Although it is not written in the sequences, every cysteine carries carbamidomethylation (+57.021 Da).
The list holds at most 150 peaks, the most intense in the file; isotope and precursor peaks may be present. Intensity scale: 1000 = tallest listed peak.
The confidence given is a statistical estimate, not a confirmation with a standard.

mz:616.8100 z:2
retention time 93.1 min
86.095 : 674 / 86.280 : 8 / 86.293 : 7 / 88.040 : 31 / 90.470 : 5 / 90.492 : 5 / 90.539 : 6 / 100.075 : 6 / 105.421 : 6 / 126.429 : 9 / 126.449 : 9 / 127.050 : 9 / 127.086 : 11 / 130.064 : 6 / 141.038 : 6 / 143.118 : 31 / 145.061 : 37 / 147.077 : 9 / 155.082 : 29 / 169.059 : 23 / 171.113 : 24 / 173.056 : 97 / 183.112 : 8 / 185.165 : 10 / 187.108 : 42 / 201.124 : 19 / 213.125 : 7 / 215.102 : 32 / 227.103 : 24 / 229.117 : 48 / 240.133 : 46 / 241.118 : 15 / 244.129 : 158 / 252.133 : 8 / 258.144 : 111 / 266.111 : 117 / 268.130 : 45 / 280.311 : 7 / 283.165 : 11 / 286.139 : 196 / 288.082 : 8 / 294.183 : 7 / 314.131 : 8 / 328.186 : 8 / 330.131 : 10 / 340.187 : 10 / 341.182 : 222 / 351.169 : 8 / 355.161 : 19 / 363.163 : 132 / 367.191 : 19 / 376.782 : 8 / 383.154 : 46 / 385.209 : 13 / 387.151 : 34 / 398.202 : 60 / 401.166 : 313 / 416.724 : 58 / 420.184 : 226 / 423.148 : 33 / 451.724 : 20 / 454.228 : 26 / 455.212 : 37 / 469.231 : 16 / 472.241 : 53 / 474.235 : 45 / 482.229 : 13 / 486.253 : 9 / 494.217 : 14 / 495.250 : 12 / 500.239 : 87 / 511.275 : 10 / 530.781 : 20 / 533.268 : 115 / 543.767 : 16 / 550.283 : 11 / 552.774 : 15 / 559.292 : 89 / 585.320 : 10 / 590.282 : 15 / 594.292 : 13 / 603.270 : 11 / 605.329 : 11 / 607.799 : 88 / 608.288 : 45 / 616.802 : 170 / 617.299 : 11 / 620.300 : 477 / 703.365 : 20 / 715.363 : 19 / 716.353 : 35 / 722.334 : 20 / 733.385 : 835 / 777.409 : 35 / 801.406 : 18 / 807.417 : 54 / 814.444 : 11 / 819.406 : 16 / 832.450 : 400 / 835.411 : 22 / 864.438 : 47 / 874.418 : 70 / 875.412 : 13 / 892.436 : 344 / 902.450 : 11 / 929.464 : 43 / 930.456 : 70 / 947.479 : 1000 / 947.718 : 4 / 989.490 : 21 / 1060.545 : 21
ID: no peptide assigned
Observed mass: 1231.605 Da

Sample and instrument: The sample was sourced from Sordaria macrospora. The sample: strain: R19027 (wild type); genotype: wild type; genome: PRJNA391581; material: mycelium; time: 7 days; medium: BMM liquid medium; method: trypsin digestion, pH 8. For digestion, trypsin was used.